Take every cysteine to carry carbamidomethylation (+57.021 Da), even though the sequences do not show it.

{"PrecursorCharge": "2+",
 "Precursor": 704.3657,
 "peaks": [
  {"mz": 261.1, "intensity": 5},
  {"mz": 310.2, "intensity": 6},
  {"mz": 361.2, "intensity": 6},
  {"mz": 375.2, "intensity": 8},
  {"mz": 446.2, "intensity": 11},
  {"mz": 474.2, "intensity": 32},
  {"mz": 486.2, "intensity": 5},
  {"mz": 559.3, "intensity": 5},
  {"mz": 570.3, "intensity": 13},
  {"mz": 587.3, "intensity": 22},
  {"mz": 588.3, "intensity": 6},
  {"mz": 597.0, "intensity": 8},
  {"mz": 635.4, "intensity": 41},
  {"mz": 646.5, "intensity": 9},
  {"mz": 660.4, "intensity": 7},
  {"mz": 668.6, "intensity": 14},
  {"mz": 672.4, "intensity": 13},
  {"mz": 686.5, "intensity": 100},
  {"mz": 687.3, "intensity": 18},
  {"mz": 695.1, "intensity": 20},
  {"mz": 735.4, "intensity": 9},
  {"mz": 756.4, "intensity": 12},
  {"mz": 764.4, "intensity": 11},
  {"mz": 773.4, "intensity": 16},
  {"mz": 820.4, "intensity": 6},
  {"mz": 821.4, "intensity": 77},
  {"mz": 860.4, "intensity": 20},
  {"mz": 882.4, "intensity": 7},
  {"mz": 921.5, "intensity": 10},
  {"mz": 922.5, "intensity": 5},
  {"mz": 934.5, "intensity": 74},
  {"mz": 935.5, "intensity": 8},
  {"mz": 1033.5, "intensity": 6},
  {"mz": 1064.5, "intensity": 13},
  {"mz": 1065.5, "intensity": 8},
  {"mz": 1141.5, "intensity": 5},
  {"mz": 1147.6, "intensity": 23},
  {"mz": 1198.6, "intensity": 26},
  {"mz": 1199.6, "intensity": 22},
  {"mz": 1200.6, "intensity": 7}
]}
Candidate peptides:
  IM(+15.99)NVIGEPIDER(+6.02), probability 99%
Modified residues: oxidation on M2 and a heavy SILAC label on R12 | Precursor mass error: -0.2 ppm | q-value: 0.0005 | Source protein: ATP synthase F(1) complex subunit beta, mitochondrial (ATP5F1B, P06576) | Residues: 144-155 | Species: Homo sapiens | Measured neutral mass: 1406.717 Da | Stretches of unproven order: I1-M2, P8-D10, E11-R12
Peak annotations:
| m/z | ion |
|---|---|
| 310.2 | y2 +ER(+6.02) |
| 635.4 | y5 +PID |
| 764.4 | y6 +E |
| 821.4 | y7 +G |
| 934.5 | y8 +I |
| 1033.5 | y9 +V |
| 1147.6 | y10 +N |
| 261.1 | b2 +IM(+15.99) |
| 375.2 | b3 +N |
| 474.2 | b4 +V |
| 587.3 | b5 +I |
| 773.4 | b7 +GE |
| 570.3 | b5-NH3 |
| 756.4 | b7-NH3 |
| 446.2 | a4 |
| 559.3 | a5 |
| 588.3 | b5 isotope |
| 935.5 | y8 isotope |

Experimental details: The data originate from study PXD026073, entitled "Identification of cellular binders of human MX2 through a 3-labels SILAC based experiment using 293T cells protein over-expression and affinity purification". Sample: Homo sapiens. Sample details: strain: 293T; material: cell lysate; extract: streptavidin affinity purification. Enzymatic digestion was performed using trypsin. Tandem mass spectra were obtained on LTQ Orbitrap Velos. Low-resolution MS/MS; allow 0.5 m/z on fragment masses.